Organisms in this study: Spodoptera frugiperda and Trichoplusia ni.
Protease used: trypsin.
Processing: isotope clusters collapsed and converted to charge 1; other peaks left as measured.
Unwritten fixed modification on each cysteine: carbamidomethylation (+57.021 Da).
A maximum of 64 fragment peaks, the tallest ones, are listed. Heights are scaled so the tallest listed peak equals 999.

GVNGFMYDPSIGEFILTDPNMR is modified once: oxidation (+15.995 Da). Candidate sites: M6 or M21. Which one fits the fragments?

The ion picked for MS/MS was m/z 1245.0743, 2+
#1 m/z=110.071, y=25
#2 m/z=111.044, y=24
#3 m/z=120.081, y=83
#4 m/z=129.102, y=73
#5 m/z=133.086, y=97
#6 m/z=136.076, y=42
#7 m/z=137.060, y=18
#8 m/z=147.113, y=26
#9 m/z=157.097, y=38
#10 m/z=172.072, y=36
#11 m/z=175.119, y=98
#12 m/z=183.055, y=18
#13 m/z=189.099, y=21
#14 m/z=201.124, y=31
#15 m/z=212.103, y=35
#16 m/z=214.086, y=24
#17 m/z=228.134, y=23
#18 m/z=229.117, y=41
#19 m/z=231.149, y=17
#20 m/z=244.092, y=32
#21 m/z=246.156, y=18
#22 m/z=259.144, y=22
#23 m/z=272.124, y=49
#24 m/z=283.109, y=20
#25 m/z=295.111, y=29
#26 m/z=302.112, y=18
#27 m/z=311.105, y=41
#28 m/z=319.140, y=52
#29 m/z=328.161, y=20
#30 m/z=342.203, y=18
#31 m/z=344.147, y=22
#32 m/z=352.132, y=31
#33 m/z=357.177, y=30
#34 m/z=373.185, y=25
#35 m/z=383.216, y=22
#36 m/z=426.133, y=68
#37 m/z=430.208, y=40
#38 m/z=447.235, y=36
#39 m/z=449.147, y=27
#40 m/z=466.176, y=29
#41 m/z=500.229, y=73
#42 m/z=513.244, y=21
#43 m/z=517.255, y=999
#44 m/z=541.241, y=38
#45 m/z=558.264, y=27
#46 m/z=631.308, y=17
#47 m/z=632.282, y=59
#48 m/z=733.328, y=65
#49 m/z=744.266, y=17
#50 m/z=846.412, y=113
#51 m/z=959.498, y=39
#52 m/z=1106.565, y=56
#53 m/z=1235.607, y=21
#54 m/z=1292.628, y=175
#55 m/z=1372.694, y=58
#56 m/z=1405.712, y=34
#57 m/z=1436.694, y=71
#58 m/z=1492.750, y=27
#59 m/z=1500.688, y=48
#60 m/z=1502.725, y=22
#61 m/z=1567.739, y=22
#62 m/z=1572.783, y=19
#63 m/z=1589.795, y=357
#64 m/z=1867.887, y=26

Fits M6, not M21: y(4) at 517.255, y(11) at 1292.628 and y(14) at 1589.795. The peptide is GVNGFM(ox)YDPSIGEFILTDPNMR; the site is M6.

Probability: 0.99
Explained peaks: 120.081: imm. F, 129.102: a(2), 136.076: imm. Y, 157.097: b(2), 172.072: int NG, 175.119: y(1), 201.124: int SI, 212.103: int PN, 283.109: int M(ox)Y-CO, 295.111: int FM(ox), 311.105: int M(ox)Y, 319.140: int NGF, 328.161: b(4), 352.132: int GFM(ox), 426.133: int M(ox)YD, 466.176: int NGFM(ox), 500.229: y(4)-NH3, 517.255: y(4), 558.264: b(6)-CH4SO, 631.308: int PSIGEF, 632.282: y(5), 733.328: y(6), 846.412: y(7), 959.498: y(8), 1106.565: y(9), 1235.607: y(10), 1292.628: y(11), 1405.712: y(12), 1492.750: y(13), 1572.783: y(14)-NH3, 1589.795: y(14), 1867.887: y(16)